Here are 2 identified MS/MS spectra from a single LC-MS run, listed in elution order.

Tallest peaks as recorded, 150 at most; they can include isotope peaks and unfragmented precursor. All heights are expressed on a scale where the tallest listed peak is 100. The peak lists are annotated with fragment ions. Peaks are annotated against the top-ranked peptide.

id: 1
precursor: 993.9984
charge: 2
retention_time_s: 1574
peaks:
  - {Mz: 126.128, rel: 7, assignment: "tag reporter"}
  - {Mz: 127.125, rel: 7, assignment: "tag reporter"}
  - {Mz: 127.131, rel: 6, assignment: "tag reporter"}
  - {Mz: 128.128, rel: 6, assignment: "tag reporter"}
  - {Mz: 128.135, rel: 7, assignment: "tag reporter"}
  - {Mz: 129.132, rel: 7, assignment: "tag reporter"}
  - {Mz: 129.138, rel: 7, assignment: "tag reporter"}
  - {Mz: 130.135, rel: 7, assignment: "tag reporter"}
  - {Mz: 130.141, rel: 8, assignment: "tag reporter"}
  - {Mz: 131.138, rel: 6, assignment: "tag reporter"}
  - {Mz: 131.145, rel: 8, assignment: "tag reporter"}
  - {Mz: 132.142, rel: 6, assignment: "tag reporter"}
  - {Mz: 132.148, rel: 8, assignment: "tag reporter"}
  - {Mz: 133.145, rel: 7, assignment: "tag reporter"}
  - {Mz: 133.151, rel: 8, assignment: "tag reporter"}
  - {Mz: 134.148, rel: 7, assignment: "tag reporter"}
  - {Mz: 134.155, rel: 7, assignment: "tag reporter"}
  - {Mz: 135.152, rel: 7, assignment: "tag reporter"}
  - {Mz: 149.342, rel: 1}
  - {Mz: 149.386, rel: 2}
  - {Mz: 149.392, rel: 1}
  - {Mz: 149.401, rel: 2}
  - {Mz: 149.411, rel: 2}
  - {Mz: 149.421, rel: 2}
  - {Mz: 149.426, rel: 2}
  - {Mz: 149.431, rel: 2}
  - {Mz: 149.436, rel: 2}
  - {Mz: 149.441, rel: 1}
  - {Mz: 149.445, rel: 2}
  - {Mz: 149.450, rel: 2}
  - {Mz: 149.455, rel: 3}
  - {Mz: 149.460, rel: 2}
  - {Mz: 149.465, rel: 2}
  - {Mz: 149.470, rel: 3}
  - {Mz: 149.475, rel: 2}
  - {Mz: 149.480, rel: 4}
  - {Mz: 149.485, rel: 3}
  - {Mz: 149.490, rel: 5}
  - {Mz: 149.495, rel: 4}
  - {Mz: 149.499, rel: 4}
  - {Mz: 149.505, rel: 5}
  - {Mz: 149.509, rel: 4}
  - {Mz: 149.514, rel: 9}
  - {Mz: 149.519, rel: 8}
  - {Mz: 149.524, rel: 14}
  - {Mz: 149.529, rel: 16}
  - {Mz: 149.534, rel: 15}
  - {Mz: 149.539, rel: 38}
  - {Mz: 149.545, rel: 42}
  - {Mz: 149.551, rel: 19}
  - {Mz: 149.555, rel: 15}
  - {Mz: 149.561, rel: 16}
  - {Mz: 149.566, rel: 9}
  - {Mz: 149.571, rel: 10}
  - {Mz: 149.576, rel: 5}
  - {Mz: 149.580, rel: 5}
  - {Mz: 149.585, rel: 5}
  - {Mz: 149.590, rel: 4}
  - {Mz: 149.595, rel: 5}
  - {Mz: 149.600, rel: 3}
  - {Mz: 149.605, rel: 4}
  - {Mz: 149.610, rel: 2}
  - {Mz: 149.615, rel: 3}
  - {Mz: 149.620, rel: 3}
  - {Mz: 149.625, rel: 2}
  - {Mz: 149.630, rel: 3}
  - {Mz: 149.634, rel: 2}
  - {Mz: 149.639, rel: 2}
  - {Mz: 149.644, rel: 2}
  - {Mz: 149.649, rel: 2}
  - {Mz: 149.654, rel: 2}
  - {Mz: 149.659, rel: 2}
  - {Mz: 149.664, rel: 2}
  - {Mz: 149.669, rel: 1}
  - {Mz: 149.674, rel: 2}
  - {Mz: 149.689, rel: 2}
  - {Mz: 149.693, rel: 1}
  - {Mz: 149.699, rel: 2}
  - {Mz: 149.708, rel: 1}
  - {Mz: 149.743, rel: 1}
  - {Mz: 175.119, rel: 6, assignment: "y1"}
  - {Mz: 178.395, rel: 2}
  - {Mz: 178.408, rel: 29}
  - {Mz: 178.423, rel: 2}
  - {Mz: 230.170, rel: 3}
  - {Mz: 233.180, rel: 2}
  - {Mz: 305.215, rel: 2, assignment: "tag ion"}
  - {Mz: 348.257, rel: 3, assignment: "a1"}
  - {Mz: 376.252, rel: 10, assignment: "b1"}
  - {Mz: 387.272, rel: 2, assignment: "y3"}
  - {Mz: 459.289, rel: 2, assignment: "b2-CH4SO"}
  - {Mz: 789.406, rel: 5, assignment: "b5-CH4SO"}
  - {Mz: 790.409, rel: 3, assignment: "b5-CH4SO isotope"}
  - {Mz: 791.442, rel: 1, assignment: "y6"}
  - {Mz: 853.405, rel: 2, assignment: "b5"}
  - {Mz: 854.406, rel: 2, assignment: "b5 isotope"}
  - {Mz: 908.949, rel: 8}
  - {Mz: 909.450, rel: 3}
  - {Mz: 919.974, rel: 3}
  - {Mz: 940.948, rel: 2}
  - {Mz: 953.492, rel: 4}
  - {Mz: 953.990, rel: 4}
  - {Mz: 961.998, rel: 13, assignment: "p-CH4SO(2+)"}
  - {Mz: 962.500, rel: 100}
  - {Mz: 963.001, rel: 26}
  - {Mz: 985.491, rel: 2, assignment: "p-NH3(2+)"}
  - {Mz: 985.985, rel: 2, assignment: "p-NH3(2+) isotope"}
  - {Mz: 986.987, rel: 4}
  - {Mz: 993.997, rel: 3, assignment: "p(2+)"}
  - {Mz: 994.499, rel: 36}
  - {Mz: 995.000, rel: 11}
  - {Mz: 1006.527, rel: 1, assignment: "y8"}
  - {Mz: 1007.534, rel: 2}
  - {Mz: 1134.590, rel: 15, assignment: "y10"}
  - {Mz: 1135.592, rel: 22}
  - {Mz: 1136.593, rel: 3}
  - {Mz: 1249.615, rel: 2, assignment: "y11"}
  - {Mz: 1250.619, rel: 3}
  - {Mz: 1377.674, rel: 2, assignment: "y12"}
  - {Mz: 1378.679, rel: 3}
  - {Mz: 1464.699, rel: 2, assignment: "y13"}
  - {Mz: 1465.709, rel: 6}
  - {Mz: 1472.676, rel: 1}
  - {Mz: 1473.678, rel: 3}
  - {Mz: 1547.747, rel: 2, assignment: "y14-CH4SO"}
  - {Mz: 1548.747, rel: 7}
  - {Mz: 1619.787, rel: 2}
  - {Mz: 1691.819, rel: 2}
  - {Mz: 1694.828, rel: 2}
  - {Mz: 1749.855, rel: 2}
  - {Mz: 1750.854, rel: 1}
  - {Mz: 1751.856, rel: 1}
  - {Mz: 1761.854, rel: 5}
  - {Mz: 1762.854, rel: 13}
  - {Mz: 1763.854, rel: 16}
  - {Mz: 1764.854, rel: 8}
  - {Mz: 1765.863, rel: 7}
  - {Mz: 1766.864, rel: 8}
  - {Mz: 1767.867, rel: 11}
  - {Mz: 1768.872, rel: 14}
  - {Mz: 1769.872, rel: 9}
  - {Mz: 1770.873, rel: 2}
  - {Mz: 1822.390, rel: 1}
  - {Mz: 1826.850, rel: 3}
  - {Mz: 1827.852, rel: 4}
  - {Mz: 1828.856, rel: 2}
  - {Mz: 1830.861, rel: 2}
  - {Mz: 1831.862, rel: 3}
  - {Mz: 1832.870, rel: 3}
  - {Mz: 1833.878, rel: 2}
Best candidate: [+304.2071]-AM[+15.9949]SQDGASQFQEVIR
Reliability: 0.90
Also possible: none close
Modified residues: a TMTpro tag on the N-terminus and oxidation on M2 | From protein: UTP--glucose-1-phosphate uridylyltransferase (UGP2, Q16851) | Precursor neutral mass: 1985.982 Da | Order not shown by the fragments: G6-A7, S8-Q9, F10-E12, V13-I14

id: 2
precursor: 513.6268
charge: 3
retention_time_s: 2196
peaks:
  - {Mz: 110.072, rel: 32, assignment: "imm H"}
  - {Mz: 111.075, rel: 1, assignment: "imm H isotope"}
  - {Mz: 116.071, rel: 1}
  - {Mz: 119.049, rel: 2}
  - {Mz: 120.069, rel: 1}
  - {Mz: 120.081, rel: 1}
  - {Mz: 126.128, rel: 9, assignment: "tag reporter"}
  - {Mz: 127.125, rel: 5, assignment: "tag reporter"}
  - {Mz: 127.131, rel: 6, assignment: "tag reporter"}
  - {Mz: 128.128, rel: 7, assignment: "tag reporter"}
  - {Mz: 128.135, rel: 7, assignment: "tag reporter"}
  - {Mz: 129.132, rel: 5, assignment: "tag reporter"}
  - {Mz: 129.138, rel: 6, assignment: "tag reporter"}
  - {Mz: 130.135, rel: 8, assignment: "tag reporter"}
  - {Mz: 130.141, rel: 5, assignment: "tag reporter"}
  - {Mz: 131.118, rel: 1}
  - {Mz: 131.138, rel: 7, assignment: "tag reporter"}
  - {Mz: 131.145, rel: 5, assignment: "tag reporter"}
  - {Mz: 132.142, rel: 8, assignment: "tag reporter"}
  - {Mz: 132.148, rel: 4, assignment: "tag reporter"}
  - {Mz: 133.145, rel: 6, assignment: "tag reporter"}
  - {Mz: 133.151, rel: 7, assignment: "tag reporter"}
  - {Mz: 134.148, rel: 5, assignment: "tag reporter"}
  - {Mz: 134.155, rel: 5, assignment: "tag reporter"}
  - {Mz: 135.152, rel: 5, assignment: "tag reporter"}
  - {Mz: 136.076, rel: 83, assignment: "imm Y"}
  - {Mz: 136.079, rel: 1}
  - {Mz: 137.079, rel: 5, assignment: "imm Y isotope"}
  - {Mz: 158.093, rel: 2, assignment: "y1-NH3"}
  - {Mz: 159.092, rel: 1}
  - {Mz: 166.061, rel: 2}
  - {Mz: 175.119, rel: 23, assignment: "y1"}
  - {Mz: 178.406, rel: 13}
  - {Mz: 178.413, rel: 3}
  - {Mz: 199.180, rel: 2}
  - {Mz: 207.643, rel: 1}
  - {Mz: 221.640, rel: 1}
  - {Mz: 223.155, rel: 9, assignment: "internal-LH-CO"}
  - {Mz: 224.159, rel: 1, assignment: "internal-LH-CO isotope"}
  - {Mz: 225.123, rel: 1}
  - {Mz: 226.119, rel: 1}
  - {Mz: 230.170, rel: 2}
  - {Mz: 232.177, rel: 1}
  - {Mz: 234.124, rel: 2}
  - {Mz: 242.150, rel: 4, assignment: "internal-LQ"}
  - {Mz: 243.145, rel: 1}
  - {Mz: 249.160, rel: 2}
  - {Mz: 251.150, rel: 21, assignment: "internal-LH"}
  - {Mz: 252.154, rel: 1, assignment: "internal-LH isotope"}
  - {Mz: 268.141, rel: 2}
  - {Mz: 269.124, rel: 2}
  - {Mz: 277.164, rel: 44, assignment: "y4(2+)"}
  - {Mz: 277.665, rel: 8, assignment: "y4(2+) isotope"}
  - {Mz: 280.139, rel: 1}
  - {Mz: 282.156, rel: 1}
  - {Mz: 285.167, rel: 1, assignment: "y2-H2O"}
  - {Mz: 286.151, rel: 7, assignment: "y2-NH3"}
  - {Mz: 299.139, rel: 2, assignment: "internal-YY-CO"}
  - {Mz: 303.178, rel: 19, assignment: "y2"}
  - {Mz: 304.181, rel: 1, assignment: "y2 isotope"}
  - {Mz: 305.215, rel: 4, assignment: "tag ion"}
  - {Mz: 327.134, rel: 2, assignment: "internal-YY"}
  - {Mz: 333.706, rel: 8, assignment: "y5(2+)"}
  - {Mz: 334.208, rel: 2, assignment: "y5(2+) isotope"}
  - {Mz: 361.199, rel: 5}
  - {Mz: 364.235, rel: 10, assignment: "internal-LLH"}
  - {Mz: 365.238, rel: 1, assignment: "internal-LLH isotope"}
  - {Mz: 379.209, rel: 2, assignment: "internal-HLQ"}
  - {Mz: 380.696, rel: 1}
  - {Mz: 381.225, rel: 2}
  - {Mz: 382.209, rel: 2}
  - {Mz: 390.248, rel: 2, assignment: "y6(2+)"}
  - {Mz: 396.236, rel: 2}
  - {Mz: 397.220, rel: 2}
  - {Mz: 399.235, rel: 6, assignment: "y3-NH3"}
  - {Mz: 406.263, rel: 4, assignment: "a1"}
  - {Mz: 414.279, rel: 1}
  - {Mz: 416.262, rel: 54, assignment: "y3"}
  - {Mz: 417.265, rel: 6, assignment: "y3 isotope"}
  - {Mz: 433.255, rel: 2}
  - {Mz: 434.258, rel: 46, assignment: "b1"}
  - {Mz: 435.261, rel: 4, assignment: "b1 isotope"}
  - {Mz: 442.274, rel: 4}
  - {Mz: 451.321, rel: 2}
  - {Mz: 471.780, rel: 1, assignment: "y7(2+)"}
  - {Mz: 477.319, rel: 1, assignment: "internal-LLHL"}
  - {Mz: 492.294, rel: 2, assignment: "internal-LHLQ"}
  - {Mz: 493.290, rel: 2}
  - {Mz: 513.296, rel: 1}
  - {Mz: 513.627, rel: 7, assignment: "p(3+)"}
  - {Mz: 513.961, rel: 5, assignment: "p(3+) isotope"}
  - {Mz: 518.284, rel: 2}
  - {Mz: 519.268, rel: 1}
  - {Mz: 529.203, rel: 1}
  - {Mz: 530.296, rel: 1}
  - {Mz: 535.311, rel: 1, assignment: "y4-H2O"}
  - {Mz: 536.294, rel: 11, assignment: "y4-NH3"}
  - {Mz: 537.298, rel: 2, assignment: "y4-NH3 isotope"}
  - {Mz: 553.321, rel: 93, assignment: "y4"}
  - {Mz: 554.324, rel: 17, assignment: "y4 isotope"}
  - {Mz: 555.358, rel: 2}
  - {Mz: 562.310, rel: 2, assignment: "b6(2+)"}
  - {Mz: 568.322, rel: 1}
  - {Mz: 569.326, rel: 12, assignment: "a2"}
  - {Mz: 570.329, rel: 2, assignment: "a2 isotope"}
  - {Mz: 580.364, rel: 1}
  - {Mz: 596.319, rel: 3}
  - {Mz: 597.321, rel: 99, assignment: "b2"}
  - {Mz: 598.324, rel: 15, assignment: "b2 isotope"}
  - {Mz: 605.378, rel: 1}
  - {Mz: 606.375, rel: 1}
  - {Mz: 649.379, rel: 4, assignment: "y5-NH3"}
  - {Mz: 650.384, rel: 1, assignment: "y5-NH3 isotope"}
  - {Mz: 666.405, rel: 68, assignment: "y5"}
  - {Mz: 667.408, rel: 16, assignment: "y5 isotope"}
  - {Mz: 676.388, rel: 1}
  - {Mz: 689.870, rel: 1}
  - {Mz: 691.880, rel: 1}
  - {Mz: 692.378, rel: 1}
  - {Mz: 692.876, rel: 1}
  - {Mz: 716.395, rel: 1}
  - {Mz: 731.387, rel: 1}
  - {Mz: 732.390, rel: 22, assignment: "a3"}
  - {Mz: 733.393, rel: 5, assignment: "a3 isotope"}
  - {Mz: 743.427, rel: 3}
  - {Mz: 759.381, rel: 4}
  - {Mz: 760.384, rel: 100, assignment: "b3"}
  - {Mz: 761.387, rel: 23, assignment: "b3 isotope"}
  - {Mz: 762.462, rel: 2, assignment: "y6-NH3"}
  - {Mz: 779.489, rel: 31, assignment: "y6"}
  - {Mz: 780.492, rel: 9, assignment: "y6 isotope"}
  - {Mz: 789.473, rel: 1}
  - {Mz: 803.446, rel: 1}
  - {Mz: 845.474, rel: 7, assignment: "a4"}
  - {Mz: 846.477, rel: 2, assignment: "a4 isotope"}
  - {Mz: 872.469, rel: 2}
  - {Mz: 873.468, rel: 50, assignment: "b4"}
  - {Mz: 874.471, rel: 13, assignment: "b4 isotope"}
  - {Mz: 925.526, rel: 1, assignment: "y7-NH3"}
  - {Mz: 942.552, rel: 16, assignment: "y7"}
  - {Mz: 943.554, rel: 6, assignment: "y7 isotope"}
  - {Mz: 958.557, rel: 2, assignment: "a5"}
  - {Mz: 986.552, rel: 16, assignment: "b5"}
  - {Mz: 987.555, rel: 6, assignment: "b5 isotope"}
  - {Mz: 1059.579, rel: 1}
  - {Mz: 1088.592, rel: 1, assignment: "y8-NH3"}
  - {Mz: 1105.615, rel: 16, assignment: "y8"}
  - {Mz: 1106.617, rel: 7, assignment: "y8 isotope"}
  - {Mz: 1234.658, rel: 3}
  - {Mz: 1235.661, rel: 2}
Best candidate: [+304.2071]-EYYLLHLQR
Reliability: 0.99
Also possible: none close
Modified residues: a TMTpro tag on the N-terminus | Precursor neutral mass: 1537.859 Da | Order not shown by the fragments: none

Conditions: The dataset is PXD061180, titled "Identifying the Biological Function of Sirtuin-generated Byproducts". Organism of origin: Homo sapiens. The sample: strain: HCT116; material: cell lysate; extract: soluble fraction after 48-58 °C heat gradient; multiplexed treatments: water control, O-acetyl-ADP-ribose, ADP-ribose, nicotinamide, NAD, AMP (1 mM each). The sample was digested using trypsin. Acquisition details: instrument Orbitrap Fusion Lumos, fragmentation HCD.